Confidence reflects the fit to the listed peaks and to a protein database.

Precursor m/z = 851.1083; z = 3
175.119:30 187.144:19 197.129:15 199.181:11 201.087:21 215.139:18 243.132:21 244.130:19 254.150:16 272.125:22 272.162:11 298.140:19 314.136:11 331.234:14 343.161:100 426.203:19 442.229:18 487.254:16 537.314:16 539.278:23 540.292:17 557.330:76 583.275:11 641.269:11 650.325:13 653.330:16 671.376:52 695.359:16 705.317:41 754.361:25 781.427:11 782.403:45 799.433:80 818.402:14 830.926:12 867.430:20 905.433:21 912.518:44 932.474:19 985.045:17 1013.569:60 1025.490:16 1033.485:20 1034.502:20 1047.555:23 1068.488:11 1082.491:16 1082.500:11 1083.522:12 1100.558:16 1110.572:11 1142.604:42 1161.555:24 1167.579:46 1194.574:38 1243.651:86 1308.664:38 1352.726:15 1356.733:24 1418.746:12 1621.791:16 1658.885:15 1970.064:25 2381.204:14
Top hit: GID[Carbamidomethyl]VLEM[Oxidation]HNLLTETIQNPEALK
Est. probability: 0.55
Also possible: [Carbamidomethyl]-GIDVLEM[Oxidation]HNLLTETIQNPEALK - 0.30
Localization is not certain.
From protein: Arginine deiminase (arcA, P13981); Location: 66-87; Protein's organism: Pseudomonas aeruginosa
Fragment ions, assuming the first: 331.234 y3, 557.330 y5, 671.376 y6, 799.433 y7, 912.518 y8, 1013.569 y9, 1142.604 y10, 1243.651 y11, 1356.733 y12, 2381.204 y20, 343.161 b3, 442.229 b4, 1082.491 b9, 1308.664 b11, 781.427 y7-H2O, 782.403 y7-NH3, 1621.791 b14-H2O, 932.474 b16-NH3++, 187.144 LT-CO internal, 197.129 LT-H2O internal, 201.087 EA internal, 215.139 LT internal, 243.132 LE internal, 244.130 D[Carbamidomethyl]V-CO internal, 272.125 D[Carbamidomethyl]V internal, 298.140 PEA internal

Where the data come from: The analysed material came from Pseudomonas aeruginosa BWHPSA046. Sample conditions: strain: PAO1; material: total cell lysate; extract: streptavidin enrichment of desthiobiotin-clicked proteins. The protein sample was treated with trypsin for digestion. Spectrometer: Q Exactive Plus. Multiply charged fragments may be listed at their singly charged m/z, since the data were charge-deconvoluted.